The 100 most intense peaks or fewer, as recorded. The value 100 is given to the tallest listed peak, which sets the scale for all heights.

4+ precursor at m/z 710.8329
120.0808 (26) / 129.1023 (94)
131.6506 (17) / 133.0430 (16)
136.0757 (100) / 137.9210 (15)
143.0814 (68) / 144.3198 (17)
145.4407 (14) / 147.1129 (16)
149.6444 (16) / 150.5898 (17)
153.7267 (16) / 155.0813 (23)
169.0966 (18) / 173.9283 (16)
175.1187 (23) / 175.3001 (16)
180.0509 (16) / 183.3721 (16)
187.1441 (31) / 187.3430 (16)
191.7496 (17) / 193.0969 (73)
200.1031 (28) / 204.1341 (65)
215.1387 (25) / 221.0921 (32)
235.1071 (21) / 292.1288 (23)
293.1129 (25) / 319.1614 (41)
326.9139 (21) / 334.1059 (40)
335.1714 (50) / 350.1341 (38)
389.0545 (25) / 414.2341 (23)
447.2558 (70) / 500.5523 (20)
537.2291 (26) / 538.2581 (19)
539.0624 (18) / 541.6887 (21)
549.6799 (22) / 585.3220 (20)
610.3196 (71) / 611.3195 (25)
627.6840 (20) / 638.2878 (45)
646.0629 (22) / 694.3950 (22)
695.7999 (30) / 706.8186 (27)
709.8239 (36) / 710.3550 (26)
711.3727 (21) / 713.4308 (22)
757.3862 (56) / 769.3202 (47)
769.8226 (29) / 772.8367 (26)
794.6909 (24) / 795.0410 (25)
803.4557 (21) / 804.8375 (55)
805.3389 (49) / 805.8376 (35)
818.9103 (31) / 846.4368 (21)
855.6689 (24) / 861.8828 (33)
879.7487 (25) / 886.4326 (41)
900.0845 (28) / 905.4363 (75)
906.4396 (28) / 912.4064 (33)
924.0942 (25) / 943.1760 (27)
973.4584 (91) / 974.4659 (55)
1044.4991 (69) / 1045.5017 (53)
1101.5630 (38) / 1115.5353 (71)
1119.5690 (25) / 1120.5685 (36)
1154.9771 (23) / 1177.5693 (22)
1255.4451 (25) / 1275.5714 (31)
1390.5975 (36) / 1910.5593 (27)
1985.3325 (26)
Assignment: AAGYELGKDITLAM(ox)DC(cam)AASEFYKDGK
ID confidence: high
Chemical formula: C123H190N30O43S2
Mass error: -0.7 ppm
Explained intensity: 62%
Bonds covered: 18 of 25
Protein: Enolase (eno, P0A6Q1)
Species: Escherichia coli
Measured neutral mass: 2839.302 Da
Order not fixed by the main ion series: Y4-D9, I10-T11
Assigned peaks: 147.1129 y1; 204.1341 y2; 319.1614 y3; 447.2558 y4; 610.3196 y5; 757.3862 y6; 886.4326 y7; 973.4584 y8; 1044.4991 y9; 1115.5353 y10; 1275.5714 y11; 638.2878 y11(2+); 1390.5975 y12; 695.7999 y12(2+); 769.3202 y13(2+); 804.8375 y14(2+); 900.0845 y24(3+); 143.0814 b2; 200.1031 b3; 905.4363 b9; 1119.5690 b11; 129.1023 y1-H2O; 772.8367 y14-CH4SO(2+); 1101.5630 b11-H2O; 187.1441 int(IT-CO); 193.0969 int(GY-CO); 215.1387 int(IT); 221.0921 int(GY); 292.1288 int(AGY); 293.1129 int(YE); 334.1059 int(AM(ox)D); 350.1341 int(GYE); 414.2341 int(LGKD); 120.0808 immonium F; 133.0430 immonium C(cam); 136.0757 immonium Y; 611.3195 y5+i; 769.8226 y13(2+)+i; 805.3389 y14(2+)+i; 805.8376 y14(2+)+2i; 906.4396 b9+i; 974.4659 y8+i; 1045.5017 y9+i

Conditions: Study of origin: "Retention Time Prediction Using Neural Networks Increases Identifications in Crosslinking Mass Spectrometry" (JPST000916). In terms of species, the sample is from Escherichia coli. Sample conditions: material: Fanconi anaemia monoubiquitin ligase complex; extract: SCX fractionation; fraction: SCX 25 to 28. Enzyme used for proteolysis: trypsin. Mass spectrometer used: Q Exactive.